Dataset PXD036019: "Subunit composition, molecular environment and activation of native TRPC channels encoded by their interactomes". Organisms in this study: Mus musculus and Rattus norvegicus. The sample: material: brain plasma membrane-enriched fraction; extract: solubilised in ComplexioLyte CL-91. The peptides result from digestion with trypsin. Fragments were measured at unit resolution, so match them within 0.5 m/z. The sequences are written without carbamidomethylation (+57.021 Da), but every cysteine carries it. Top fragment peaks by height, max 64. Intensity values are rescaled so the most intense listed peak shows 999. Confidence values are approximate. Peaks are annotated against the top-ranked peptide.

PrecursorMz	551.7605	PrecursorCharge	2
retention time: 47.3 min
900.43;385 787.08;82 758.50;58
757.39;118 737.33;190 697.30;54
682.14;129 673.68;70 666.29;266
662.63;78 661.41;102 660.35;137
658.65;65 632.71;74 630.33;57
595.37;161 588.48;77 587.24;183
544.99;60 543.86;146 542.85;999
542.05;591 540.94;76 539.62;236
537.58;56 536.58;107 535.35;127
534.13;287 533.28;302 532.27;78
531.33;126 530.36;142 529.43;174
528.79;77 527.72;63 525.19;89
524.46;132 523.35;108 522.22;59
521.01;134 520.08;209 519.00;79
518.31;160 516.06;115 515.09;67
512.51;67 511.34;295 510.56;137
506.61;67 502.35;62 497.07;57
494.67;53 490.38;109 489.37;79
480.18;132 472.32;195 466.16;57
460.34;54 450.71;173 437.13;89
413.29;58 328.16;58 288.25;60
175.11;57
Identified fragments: b4 at 437.13; y8²⁺ at 450.71; y4 at 480.18; parent-H2O²⁺ at 542.85; y5 at 595.37; y6 at 666.29; y7 at 737.33; y8 at 900.43
Match: TTYAADFTGR, firm
Elemental formula: C48H71N13O17 | Monoisotopic mass: 1101.5091 Da | Backbone bonds with an ion: 5 of 9 | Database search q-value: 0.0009 | Protein: Ig-like domain-containing protein (A0ABK0LEQ2) | Protein positions: 93-102 | Species: Rattus norvegicus | Observed mass: 1101.506 Da | Order not shown by the fragments: F7-R10